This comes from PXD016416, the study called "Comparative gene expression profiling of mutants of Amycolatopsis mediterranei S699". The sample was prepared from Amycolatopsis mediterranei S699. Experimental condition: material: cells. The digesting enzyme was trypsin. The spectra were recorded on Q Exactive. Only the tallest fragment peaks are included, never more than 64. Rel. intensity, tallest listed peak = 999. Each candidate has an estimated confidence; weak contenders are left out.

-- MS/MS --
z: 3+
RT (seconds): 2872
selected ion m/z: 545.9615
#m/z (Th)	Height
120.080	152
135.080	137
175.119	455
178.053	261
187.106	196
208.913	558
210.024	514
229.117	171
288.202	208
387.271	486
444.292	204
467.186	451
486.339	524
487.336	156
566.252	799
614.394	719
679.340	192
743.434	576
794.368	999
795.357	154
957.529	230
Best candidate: HDVDVLDVEQVVIR - 0.99
Modifications: none
Theoretical neutral mass: 1634.8628 Da
Matched intensity: 71%
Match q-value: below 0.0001
Protein: phosphoserine phosphatase (RAM_39705, A0A9R0UD34)
Position in protein: 29-42
Interpreted peaks:
175.119: y1
288.202: y2
387.271: y3
486.339: y4
614.394: y5
743.434: y6
957.529: y8
467.186: b4
566.252: b5
679.340: b6
794.368: b7
229.117: internal-LD